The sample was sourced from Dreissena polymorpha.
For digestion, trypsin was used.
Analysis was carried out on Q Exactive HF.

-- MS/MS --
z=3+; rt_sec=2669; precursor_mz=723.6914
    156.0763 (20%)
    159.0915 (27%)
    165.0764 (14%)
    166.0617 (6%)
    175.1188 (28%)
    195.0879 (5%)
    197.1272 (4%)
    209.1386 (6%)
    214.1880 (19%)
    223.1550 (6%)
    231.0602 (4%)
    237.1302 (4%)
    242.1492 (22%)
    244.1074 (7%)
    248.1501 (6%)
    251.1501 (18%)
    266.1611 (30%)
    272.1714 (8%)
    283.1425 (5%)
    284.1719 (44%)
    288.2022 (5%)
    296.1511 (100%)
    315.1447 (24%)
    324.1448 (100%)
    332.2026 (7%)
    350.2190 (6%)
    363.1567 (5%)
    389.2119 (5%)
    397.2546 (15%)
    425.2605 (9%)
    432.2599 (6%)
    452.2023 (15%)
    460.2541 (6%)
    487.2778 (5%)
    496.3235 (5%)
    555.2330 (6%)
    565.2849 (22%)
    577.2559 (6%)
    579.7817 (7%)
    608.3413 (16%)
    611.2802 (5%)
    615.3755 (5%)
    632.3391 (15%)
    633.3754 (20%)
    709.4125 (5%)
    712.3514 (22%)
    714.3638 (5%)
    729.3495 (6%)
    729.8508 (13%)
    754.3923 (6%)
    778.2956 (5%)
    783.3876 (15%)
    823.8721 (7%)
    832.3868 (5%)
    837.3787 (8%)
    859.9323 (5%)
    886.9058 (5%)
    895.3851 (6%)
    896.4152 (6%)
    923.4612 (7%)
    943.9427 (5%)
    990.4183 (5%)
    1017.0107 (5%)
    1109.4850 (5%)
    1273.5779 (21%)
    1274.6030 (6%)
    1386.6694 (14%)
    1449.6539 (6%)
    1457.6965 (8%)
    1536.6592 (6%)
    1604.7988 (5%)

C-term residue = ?
The residue is lysine (K).

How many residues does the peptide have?
Its length is 18 residues.

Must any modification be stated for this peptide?
Yes, the peptide has carbamidomethylation on C10.

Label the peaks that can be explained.
159.09 is immonium W | 223.16 is IH-CO internal | 242.15 is GAL internal | 244.11 is WG internal | 251.15 is IH internal | 266.16 is y2-H2O | 283.14 is b5^2 | 284.17 is y2 | 296.15 is a2 | 315.14 is WGA internal | 324.14 is b2 | 350.22 is HVI internal | 363.16 is b3-H2O | 397.25 is y3 | 452.20 is b4 | 487.28 is HHVI internal | 496.32 is y4 | 565.28 is b5 | 577.26 is b10-H2O^2 | 579.78 is y9^2 | 633.38 is y5 | 712.35 is b6 | 729.35 is y12^2 | 783.39 is b7 | 837.38 is b14^2 | 886.91 is b15^2 | 923.46 is y16^2 | 1273.58 is y10 | 1386.67 is y11 | 1457.70 is y12 | 1536.66 is b13 | 1604.80 is y13

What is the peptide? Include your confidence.
HWGALFALDC(+57.02)NNHHVIHK
Confidence in the match: 99%

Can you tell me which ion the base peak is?
That's b2 at m/z 324.1448, in other words the first 2 residues (HW), charge 1+.

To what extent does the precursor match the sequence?
From the calculated m/z, 723.6902, an error of +1.7 ppm follows.